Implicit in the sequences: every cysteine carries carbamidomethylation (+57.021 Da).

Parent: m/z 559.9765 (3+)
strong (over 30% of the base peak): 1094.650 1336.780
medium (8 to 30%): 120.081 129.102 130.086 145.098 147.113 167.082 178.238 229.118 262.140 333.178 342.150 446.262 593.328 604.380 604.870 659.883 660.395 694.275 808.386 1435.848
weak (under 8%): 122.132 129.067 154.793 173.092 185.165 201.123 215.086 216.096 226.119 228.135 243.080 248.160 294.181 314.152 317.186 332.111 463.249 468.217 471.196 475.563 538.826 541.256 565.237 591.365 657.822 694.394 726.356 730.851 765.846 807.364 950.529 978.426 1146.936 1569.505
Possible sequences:
1. (-18.01)-EMVELPLRHPSLFK, probability 70%
Neutral mass: 1676.908 Da
Peak identities: [(147.113, "y1"), (294.181, "y2"), (1094.650, "y9"), (604.380, "y10 2+"), (1336.780, "y11"), (446.262, "y11 3+"), (1435.848, "y12"), (243.080, "b2"), (342.150, "b3"), (471.196, "b4"), (950.529, "b8"), (129.102, "y1-H2O"), (130.086, "y1-NH3"), (538.826, "y9-H2O 2+"), (659.883, "y11-H2O 2+"), (215.086, "a2"), (314.152, "a3"), (201.123, "internal SL"), (229.118, "internal VE"), (120.081, "imm F")]

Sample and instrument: Species listed for the study: Spodoptera frugiperda and Trichoplusia ni. Sample conditions: strain: High Five; material: cells; extract: tryptic peptides, high pH reversed-phase prefractionated; method: MaxQuant Andromeda peak list, HCD FTMS. The peptides result from digestion with trypsin. Processing: isotope clusters collapsed and converted to charge 1; other peaks left as measured.